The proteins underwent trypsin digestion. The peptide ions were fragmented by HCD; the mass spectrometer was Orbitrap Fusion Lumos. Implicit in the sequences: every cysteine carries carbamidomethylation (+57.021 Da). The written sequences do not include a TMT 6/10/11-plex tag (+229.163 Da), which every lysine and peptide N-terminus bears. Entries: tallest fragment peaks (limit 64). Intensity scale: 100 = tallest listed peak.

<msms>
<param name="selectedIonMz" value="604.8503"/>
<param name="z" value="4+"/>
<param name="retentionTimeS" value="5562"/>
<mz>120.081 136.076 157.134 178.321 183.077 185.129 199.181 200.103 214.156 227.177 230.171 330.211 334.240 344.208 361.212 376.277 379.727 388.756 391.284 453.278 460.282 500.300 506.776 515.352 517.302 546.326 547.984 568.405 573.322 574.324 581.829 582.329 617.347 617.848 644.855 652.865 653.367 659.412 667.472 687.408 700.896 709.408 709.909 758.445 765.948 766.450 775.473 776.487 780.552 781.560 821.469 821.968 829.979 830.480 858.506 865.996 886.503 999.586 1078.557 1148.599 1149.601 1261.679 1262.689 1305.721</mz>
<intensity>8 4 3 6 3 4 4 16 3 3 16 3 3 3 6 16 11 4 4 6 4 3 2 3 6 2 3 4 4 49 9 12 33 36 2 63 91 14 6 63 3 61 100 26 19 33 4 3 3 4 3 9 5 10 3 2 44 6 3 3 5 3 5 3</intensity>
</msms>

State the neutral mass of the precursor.
2415.372 Da, from (m/z − 1.00728) × 4.

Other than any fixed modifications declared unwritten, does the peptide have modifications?
Negative.

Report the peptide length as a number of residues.
A total of 18 residues.

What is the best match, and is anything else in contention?
MVGGIAQIIAAQEEMLRK
Confidence: 99%

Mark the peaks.
int(IA-CO) at 157.134 | int(IA) at 185.129 | int(II-CO) at 199.181 | int(AQ) at 200.103 | int(II) at 227.177 | tag ion at 230.171 | b1 at 361.212 | y1 at 376.277 | y4^2+ at 388.756 | y5^2+ at 453.278 | b2 at 460.282 | y2-NH3 at 515.352 | b3 at 517.302 | a4 at 546.326 | b4 at 574.324 | y7^2+ at 581.829 | y7^2+ isotope at 582.329 | y8^2+ at 617.347 | y8^2+ isotope at 617.848 | y9^2+ at 652.865 | y9^2+ isotope at 653.367 | a5 at 659.412 | b5 at 687.408 | y10-NH3^2+ at 700.896 | y10^2+ at 709.408 | y10^2+ isotope at 709.909 | b6 at 758.445 | y11^2+ at 765.948 | y11^2+ isotope at 766.450 | y12-NH3^2+ at 821.469 | y12^2+ at 829.979 | a7 at 858.506 | b7 at 886.503 | b8 at 999.586

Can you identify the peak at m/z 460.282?
The signal at m/z 460.282 is annotated b2: the first 2 residues (MV), charge 1+.